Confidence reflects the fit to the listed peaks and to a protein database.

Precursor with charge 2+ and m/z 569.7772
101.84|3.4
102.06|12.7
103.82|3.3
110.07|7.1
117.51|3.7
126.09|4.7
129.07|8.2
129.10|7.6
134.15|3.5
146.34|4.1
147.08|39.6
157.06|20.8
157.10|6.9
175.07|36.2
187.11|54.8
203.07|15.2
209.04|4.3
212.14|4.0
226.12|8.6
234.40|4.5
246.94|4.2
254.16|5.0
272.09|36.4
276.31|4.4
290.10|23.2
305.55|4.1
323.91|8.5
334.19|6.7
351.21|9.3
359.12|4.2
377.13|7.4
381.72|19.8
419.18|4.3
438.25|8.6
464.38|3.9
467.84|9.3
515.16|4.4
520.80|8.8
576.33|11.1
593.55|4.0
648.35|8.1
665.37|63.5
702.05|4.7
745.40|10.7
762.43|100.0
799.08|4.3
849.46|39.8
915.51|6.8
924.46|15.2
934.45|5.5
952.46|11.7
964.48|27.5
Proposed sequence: SSDSPPRPQPA
Confidence: high, 99%
Chemical formula: C47H75N15O18
Theoretical neutral mass: 1137.5415 Da
Share of listed intensity explained: 75%
Bonds covered: 5 of 10
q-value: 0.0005
Protein: Reticulon-4 (RTN4, Q9NQC3)
Position in protein: 12-22
Species: Homo sapiens
Fragment annotation:
ion	m/z
a2	147.08
b2-H2O	157.06
b2	175.07
y2	187.11
SD internal	203.07
PQ internal	226.12
PR internal	254.16
b3-H2O	272.09
b3	290.10
PPR internal	351.21
b4-H2O	359.12
b4	377.13
y7 2+	381.72
SPPR internal	438.25
y6-NH3	648.35
y6	665.37
y7-NH3	745.40
y7	762.43
y8	849.46
b9-H2O	934.45
b9	952.46
y9	964.48

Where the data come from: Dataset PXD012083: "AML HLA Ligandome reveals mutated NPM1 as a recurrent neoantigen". The biological source of the sample is Homo sapiens. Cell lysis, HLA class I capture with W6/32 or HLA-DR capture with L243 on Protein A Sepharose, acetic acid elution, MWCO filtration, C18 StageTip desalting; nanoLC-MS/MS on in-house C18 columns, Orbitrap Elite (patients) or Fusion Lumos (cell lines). Sample conditions: material: peripheral blood mononuclear cells; clinical group: acute myeloid leukemia; extract: HLA-bound peptides (immunoprecipitation). Enzyme field: none; sample not digested. Method used for fragmentation: HCD.